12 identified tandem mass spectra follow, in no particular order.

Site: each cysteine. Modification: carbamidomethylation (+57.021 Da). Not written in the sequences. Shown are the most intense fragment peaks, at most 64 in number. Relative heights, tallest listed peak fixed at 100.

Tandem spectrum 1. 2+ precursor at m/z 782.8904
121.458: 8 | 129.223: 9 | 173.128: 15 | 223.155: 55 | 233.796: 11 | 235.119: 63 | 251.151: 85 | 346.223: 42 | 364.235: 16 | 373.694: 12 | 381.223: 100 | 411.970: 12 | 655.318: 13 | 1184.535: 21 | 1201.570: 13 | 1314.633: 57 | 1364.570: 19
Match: HLLIDNYEADPHK
Certainty: 90%
Formula: C70H105N19O22
Bond coverage: 3 of 12
Explained peaks: y3 at 381.223, b2 at 251.151, int(PH) at 235.119, y11 at 1314.633, a2 at 223.155, b3-H2O at 346.223, b3 at 364.235, y10 at 1201.570

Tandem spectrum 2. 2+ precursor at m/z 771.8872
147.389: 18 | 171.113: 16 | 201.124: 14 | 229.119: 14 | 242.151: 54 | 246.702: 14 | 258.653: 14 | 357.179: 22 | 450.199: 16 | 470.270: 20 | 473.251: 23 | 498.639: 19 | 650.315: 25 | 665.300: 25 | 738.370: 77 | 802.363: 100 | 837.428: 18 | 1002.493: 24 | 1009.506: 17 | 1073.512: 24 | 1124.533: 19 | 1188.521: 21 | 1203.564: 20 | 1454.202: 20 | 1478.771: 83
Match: LGALDATVHQSM(ox)AGR
Certainty: 99%
Formula: C63H107N21O22S
Bond coverage: 7 of 14
Explained peaks: y7 at 802.363, b3 at 242.151, y6 at 665.300, y10 at 1073.512, y9 at 1002.493, int(GALD) at 357.179, y11 at 1188.521, b5 at 470.270, y8-CH4SO at 837.428, b2 at 171.113

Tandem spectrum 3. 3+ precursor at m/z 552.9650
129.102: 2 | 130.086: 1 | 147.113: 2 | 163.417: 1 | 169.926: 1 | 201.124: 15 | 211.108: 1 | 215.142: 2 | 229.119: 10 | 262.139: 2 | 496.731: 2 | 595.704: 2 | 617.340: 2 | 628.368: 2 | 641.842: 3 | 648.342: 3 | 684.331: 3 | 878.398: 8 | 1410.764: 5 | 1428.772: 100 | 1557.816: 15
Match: VEPVRESDKLELDK
Certainty: 90%
Formula: C71H121N19O26
Bond coverage: 5 of 13
Explained peaks: y12 at 1428.772, a2 at 201.124, y13 at 1557.816, b2 at 229.119, y12-H2O at 1410.764, b11++ at 641.842, int(PVRESD) at 684.331, y1-H2O at 129.102, y2 at 262.139, y1 at 147.113, y1-NH3 at 130.086, b2-H2O at 211.108

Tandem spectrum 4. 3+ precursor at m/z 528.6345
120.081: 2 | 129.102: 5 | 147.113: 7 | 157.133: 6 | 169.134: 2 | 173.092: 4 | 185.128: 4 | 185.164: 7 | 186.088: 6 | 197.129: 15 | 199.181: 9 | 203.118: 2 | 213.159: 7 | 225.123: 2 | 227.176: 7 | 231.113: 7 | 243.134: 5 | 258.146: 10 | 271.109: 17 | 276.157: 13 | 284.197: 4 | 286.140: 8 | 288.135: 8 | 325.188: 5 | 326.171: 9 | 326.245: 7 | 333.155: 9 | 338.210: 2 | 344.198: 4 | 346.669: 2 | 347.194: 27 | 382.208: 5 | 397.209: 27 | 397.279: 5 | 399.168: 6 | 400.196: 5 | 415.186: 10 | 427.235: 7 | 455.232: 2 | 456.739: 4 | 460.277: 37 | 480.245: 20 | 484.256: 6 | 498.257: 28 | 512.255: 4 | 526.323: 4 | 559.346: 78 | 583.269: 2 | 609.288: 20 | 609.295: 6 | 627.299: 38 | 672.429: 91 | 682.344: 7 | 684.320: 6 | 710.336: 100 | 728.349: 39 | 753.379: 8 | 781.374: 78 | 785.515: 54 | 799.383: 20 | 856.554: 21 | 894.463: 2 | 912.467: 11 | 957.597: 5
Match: EAPTVEKVEIVIEK
Certainty: 90%
Formula: C71H122N16O24
Bond coverage: 4 of 13
Explained peaks: b6 at 627.299, b5 at 498.257, b5-H2O at 480.245, b6-H2O at 609.288, y2 at 276.157, y2-H2O at 258.146, y1 at 147.113, y8 at 957.597, y1-H2O at 129.102, a2 at 173.092

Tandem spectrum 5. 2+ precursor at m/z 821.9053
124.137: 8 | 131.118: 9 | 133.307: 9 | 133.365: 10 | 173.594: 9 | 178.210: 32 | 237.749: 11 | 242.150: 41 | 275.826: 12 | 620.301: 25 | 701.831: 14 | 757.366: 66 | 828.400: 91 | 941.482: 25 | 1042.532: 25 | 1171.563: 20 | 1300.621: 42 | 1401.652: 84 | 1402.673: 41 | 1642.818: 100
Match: LQTEETLAHTEQSR
Certainty: 99%
Formula: C67H111N21O27
Bond coverage: 8 of 13
Explained peaks: y7 at 828.400, y12 at 1401.652, y6 at 757.366, y11 at 1300.621, b2 at 242.150, y9 at 1042.532, y5 at 620.301, y8 at 941.482, y10 at 1171.563

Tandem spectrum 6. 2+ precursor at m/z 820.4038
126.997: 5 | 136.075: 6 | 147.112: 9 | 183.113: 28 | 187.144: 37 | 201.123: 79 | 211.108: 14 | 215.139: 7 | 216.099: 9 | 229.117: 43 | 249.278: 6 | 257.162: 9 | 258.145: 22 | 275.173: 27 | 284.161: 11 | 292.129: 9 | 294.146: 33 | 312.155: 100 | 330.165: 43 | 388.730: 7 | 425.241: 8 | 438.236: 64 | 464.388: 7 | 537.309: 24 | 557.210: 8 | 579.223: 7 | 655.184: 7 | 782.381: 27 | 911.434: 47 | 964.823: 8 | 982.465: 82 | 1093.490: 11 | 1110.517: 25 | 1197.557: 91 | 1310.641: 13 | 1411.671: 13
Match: EVTLSQAEMNVYQK
Certainty: 99%
Formula: C70H114N18O25S
Bond coverage: 11 of 13
Explained peaks: b3-H2O at 312.155, y10 at 1197.557, y8 at 982.465, a2 at 201.123, y3 at 438.236, y7 at 911.434, b3 at 330.165, b2 at 229.117, int(TL-CO) at 187.144, y6 at 782.381, y2 at 275.173, y9 at 1110.517, y4 at 537.309, y2-NH3 at 258.145, b2-H2O at 211.108, y12 at 1411.671, y11 at 1310.641, y9-NH3 at 1093.490, int(YQ) at 292.129, int(SQ) at 216.099, y1 at 147.112, y2-H2O at 257.162, b4-H2O at 425.241, int(TL) at 215.139, immonium Y at 136.075

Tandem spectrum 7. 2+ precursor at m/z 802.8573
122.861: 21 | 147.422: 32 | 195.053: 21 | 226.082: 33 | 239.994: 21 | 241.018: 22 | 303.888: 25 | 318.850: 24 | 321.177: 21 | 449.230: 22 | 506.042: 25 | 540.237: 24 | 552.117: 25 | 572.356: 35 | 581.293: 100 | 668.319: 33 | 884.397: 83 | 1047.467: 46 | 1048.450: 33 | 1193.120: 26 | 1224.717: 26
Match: QNDSLYSESPYSSK
Certainty: 90%
Formula: C68H101N17O28
Bond coverage: 5 of 13
Explained peaks: y5 at 581.293, y8 at 884.397, y9 at 1047.467, b2-NH3 at 226.082, y6 at 668.319, b5-H2O at 540.237, y3 at 321.177

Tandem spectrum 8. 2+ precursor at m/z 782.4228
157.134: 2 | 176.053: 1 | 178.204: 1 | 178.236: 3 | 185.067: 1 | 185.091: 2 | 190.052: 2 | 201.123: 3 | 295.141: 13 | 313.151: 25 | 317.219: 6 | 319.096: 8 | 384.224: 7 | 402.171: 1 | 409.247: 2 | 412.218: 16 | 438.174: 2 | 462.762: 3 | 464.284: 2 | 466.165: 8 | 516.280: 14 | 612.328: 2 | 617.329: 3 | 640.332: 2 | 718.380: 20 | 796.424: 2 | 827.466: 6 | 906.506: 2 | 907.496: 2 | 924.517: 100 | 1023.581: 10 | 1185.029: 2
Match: DIPSQVPPLTPGTNK
Certainty: 90%
Formula: C69H114N18O23
Bond coverage: 5 of 14
Explained peaks: y9 at 924.517, int(PSQ) at 313.151, int(PSQV) at 412.218, y5 at 516.280, int(PSQ-H2O) at 295.141, y10 at 1023.581, y8 at 827.466, y6 at 617.329, a2 at 201.123, y9++ at 462.762, int(PPLT) at 409.247, b6 at 640.332, y9-H2O at 906.506, int(PS) at 185.091, y9-NH3 at 907.496

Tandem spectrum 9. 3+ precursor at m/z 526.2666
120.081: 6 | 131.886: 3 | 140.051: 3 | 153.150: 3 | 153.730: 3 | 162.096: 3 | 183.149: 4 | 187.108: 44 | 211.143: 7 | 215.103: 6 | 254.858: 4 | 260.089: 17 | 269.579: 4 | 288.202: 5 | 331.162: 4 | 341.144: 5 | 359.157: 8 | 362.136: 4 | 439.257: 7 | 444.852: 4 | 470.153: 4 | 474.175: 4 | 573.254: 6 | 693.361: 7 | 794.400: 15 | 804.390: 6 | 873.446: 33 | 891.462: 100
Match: DVSGDVLPTFEELR
Certainty: 99%
Formula: C69H109N17O25
Bond coverage: 8 of 13
Explained peaks: y7 at 891.462, a2 at 187.108, y7-H2O at 873.446, int(SGD) at 260.089, y6 at 794.400, b4 at 359.157, y5 at 693.361, int(LP) at 211.143, b6 at 573.254, immonium F at 120.081, b2 at 215.103, b4-H2O at 341.144, y2 at 288.202, int(LP-CO) at 183.149, a4 at 331.162, b5 at 474.175

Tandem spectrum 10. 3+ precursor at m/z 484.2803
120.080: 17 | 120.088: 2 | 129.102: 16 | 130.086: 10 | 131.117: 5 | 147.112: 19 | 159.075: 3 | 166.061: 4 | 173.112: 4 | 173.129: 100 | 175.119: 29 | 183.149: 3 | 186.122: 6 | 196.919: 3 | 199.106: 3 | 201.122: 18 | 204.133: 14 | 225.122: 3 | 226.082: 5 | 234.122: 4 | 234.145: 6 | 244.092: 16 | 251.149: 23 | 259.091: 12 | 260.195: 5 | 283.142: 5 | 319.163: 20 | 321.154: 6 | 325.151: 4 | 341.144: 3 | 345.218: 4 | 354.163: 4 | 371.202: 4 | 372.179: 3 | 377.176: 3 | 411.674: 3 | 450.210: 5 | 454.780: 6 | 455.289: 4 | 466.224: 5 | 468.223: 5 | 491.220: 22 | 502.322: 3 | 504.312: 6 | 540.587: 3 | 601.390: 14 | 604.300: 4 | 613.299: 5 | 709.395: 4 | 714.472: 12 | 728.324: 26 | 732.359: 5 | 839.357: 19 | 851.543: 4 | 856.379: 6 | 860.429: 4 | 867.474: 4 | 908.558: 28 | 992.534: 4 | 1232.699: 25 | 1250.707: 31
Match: TVENVGHIVELLK
Certainty: 99%
Formula: C65H111N17O20
Bond coverage: 9 of 12
Explained peaks: a2 at 173.129, y11 at 1250.707, y8 at 908.558, y11-H2O at 1232.699, int(HI) at 251.149, y1 at 147.112, b2 at 201.122, y1-H2O at 129.102, int(EN) at 244.092, y5 at 601.390, y6 at 714.472, y1-NH3 at 130.086, y8++ at 454.780, y9++ at 504.312, y2 at 260.195, int(EN-H2O) at 226.082, y7 at 851.543, y4 at 502.322

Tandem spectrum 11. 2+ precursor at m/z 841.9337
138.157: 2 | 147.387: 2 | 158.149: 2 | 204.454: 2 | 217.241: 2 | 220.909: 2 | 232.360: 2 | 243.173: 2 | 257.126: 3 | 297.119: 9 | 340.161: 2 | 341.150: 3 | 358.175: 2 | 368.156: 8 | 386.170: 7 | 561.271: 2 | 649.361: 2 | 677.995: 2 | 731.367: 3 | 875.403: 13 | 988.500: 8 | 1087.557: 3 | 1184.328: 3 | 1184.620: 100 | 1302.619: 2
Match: EAGGALPVLGSHQQYR
Certainty: 90%
Formula: C73H115N23O23
Bond coverage: 6 of 15
Explained peaks: y10 at 1184.620, y7 at 875.403, b4-H2O at 297.119, y8 at 988.500, b5-H2O at 368.156, b5 at 386.170, y9 at 1087.557, int(QQ) at 257.126, y5 at 731.367, y11++ at 649.361, a5 at 358.175

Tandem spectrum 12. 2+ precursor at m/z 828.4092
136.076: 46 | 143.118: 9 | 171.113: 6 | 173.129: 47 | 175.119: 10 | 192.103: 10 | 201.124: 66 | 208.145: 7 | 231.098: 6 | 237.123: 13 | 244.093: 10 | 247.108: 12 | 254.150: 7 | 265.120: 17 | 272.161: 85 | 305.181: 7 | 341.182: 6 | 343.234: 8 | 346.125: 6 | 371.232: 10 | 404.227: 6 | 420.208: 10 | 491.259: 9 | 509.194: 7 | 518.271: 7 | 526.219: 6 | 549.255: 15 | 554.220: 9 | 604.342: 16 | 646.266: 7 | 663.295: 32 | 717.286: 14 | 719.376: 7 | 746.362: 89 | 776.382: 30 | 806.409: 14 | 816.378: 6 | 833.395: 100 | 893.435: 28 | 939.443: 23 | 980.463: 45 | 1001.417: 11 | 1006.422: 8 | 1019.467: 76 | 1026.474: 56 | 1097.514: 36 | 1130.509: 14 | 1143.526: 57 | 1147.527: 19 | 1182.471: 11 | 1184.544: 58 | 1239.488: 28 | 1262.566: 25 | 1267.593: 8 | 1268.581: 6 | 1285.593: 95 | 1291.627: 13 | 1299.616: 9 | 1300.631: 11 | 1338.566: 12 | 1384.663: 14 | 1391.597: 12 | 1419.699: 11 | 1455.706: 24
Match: SIAVTSASYLNEDASK
Certainty: 99%
Formula: C70H114N18O28
Bond coverage: 12 of 15
Explained peaks: y12 at 1285.593, b3 at 272.161, b2 at 201.124, y11 at 1184.544, y9 at 1026.474, a2 at 173.129, immonium Y at 136.076, y10 at 1097.514, y6 at 663.295, y7 at 776.382, y14 at 1455.706, y8 at 939.443, y5 at 549.255, y13 at 1384.663, y4 at 420.208, int(NE) at 244.093, b4 at 371.232, int(AV-CO) at 143.118, y12-H2O at 1267.593, a4 at 343.234, y3 at 305.181, b3-H2O at 254.150, y6-NH3 at 646.266, int(AV) at 171.113

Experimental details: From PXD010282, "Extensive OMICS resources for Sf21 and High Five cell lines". The study's record names Spodoptera frugiperda and Trichoplusia ni. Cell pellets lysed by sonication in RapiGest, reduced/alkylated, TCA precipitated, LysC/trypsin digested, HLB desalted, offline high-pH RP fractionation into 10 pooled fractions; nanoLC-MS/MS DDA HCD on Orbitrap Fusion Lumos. Cleaved with trypsin. Peaks come from MaxQuant's processed lists, in which most multiply charged fragments are given as 1+.